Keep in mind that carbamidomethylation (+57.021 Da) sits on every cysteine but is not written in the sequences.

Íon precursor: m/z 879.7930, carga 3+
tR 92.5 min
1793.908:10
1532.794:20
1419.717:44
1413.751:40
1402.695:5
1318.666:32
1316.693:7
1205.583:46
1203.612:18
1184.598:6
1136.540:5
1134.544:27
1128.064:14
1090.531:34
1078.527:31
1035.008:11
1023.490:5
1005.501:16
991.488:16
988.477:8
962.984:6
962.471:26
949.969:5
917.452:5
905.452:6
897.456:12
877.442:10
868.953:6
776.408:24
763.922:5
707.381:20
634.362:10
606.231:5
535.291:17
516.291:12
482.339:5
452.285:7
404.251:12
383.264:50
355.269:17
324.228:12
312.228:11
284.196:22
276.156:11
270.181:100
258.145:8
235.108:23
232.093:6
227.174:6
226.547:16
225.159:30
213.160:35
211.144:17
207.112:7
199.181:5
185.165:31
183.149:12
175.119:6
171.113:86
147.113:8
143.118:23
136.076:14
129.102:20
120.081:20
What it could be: {"VAVLVSSGMGGFLTLAEQNEVMKEK": "near certain"}
Modified residues: none; Explained intensity: 68%; Bonds covered: 21 of 24; Source protein: 3-oxoacyl-[acyl-carrier-protein] synthase 2 (Ferpe_0891, H9UBW0); Organism: Fervidobacterium pennivorans; Neutral mass: 2636.357 Da; Order not fixed by the main ion series: V1-A2, G11-F12, N19-E20
Ions assigned:
Imm-F	120.081
y1-H2O	129.102
a2	143.118
y1	147.113
b2	171.113
int VL-CO	185.165
int VL	213.160
int SSG	232.093
y2-H2O	258.145
b3	270.181
y2	276.156
int AVL	284.196
int VLV	312.228
a4	355.269
b4	383.264
y3	404.251
b5	482.339
y4	535.291
y5	634.362
y15^2	868.953
y7	877.442
y16^2	897.456
y17^2	962.984
y8-NH3	988.477
y18^2	991.488
y8	1005.501
y19^2	1035.008
y20^2	1078.527
y21^2	1128.064
y9	1134.544
y22^2	1184.598
y10	1205.583
y11	1318.666
y12-NH3	1402.695
y12	1419.717
y13	1532.794
y16	1793.908

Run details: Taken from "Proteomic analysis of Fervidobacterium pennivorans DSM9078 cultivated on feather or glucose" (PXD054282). Sample source (organism): Fervidobacterium pennivorans DSM 9078. Conditions of this sample: strain: DSM 9078; genome: CP003260. Protein digestion was performed with trypsin. For these measurements the instrument was Orbitrap Exploris 480.